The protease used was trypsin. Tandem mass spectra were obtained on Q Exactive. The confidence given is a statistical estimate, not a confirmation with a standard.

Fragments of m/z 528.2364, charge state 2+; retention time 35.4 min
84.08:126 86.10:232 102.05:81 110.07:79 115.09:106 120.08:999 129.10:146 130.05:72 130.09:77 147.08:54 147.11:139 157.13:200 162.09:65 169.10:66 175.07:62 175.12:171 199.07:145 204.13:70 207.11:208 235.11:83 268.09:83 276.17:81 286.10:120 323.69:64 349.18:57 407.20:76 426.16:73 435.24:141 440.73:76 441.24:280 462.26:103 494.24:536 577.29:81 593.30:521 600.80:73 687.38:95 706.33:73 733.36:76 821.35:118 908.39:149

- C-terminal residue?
  R (arginine).

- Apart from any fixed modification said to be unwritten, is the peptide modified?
  None to report.

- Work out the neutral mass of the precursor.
  1054.458 Da, obtained as 2 × (m/z − 1.00728).

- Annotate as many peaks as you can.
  [(175.12, "y1+ +R"), (349.18, "y3+ +SS"), (462.26, "y4+ +L"), (577.29, "y5+ +D"), (706.33, "y6+ +E"), (821.35, "y7+ +D"), (908.39, "y8+ +S"), (235.11, "b2+ +FS"), (207.11, "a2+"), (86.10, "imm(L/I)"), (102.05, "imm(E)"), (120.08, "imm(F)")]

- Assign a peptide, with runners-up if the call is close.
  1. FSDEDLSSR, probability 99%

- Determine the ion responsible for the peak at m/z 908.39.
  Assignment for m/z 908.39: y8+, i.e. the last 8 residues (SDEDLSSR), charge 1+.

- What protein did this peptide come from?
  NACHT domain-containing protein (A0A671YAD9), residues 351 to 359; the same sequence is also encoded elsewhere (other genes: 188).

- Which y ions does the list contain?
  y1, y3, y4, y5, y6, y7 and y8.

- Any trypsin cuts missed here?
  No.